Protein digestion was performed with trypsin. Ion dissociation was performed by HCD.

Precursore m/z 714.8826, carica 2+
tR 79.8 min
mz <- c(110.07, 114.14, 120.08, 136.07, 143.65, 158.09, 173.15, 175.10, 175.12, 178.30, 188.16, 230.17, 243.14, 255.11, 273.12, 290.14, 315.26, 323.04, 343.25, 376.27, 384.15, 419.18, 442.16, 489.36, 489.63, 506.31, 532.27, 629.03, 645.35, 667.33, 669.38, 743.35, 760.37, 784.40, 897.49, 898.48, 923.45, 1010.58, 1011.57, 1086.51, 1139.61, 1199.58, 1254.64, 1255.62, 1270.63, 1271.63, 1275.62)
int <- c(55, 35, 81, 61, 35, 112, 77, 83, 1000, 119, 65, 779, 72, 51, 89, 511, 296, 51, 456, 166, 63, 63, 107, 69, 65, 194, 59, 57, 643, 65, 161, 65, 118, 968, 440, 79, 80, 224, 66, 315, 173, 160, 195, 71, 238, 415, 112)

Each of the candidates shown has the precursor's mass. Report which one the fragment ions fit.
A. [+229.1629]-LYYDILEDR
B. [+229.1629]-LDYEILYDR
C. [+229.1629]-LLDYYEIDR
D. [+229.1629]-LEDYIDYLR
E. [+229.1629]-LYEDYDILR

Candidate A, [+229.1629]-LYYDILEDR.

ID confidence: 0.99
Labelled peaks: 136.07: immonium Y, 158.09: y1-NH3+, 175.12: y1+, 230.17: cleaved tag, 273.12: y2-NH3+, 290.14: y2+, 315.26: a1+, 343.25: b1+, 419.18: y3+, 442.16: internal YYD, 506.31: b2+, 532.27: y4+, 645.35: y5+, 669.38: b3+, 743.35: y6-NH3+, 760.37: y6+, 784.40: b4+, 897.49: b5+, 923.45: y7+, 1010.58: b6+, 1086.51: y8+, 1139.61: b7+, 1254.64: b8+